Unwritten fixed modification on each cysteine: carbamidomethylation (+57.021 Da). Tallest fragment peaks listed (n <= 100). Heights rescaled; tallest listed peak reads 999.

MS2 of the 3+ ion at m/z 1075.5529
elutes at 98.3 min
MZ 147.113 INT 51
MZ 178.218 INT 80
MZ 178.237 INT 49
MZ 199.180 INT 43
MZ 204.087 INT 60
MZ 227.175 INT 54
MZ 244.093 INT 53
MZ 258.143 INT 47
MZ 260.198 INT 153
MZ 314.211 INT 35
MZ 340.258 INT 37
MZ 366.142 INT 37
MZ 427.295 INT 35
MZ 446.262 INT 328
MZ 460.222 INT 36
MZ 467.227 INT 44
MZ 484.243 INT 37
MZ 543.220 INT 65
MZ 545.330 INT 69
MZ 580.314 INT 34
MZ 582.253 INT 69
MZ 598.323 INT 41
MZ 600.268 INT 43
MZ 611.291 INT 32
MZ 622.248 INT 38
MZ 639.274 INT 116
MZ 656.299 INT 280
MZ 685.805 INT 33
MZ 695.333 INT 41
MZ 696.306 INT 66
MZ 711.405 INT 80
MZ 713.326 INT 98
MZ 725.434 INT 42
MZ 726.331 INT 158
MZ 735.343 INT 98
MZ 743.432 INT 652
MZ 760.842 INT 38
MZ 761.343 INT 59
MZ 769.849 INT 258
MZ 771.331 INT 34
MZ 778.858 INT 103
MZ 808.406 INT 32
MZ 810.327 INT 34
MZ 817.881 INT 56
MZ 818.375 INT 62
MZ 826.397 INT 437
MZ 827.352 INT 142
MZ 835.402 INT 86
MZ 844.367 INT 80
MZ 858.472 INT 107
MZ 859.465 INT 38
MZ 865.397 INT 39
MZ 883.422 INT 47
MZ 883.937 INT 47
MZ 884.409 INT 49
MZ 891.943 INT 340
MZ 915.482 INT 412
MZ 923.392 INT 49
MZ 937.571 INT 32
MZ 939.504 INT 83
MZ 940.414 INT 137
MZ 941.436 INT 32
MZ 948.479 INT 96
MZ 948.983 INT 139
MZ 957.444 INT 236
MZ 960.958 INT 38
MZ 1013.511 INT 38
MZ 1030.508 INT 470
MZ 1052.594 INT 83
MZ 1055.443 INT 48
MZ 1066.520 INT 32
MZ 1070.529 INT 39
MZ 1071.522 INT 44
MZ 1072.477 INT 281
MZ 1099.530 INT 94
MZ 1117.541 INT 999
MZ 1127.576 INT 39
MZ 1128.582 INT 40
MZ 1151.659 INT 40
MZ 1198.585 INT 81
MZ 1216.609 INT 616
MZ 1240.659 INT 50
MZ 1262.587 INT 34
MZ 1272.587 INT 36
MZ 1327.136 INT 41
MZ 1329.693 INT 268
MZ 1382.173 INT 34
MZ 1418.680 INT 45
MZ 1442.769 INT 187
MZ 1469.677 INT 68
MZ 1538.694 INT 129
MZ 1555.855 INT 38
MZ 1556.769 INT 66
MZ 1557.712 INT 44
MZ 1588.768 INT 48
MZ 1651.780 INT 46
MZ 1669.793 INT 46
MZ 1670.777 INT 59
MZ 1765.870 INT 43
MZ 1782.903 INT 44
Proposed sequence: NEANNLGMLDPNSVSLIILVSDGDPTVGELK
How sure: 99%
PTMs: none; Chemical formula: C138H230N36O50S; Calculated monoisotopic mass: 3223.6282 Da; Intensity explained: 59%; Bonds covered: 20 of 30; Neutral mass: 3223.637 Da; Cleavage: one end was not made by the enzyme
Matched peaks: y(1)+ (147.113), int. LI-CO (199.180), int. LI (227.175), b(2)+ (244.093), y(2)+ (260.198), int. SLI (314.211), int. LII (340.258), int. SLII (427.295), y(4)+ (446.262), int. PTVGE (484.243), b(5)+ (543.220), y(5)+ (545.330), int. PNSVSL (598.323), b(6)-NH3+ (639.274), b(6)+ (656.299), b(7)-NH3+ (696.306), b(7)+ (713.326), y(7)+ (743.432), b(8)+ (844.367), y(9)+ (915.482), b(9)-NH3+ (940.414), b(9)+ (957.444), y(10)+ (1030.508), b(10)-NH3+ (1055.443), b(10)+ (1072.477), y(11)-H2O+ (1099.530), y(11)+ (1117.541), y(12)-H2O+ (1198.585), y(12)+ (1216.609), y(13)+ (1329.693), y(14)+ (1442.769), b(14)+ (1469.677), b(15)-H2O+ (1538.694), y(15)+ (1555.855), b(16)-H2O+ (1651.780), b(16)+ (1669.793)

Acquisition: enzyme=trypsin. Which instrument and fragmentation? Orbitrap Fusion Lumos and HCD.